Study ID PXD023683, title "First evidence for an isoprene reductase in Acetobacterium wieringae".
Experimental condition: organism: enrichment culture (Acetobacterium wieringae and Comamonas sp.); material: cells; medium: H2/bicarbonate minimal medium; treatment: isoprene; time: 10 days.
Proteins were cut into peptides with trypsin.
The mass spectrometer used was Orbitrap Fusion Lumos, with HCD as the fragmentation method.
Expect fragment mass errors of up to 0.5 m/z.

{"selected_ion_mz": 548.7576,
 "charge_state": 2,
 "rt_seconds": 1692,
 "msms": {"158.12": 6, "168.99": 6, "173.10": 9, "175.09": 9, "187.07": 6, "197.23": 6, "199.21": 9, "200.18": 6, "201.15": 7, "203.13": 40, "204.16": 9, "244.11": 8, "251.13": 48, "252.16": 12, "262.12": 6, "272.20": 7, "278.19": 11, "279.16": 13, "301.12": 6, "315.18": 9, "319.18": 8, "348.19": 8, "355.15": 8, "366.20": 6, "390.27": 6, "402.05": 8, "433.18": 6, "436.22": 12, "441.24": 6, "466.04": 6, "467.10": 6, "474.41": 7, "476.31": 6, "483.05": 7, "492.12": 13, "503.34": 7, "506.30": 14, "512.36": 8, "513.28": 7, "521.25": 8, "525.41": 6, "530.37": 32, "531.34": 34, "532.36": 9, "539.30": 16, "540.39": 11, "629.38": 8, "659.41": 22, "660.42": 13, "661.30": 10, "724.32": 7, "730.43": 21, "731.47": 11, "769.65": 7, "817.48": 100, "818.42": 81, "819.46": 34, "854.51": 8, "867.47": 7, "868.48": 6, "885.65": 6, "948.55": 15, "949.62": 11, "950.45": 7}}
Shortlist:
1. FMSAEGGLQ[+0.9840]R	0.90
Calculated mass: 1095.5019 Da; Error: -1.1 ppm; Bond coverage: 6 of 9; Observed mass: 1095.501 Da; Order not shown by the fragments: F1-M2, G7-Q9
Explained peaks:
175.09: y(1)
474.41: y(4)
531.34: y(5)
660.42: y(6)
731.47: y(7)
818.42: y(8)
279.16: b(2)
366.20: b(3)
158.12: y(1)-NH3
348.19: b(3)-H2O
251.13: a(2)
532.36: y(5) isotope
819.46: y(8) isotope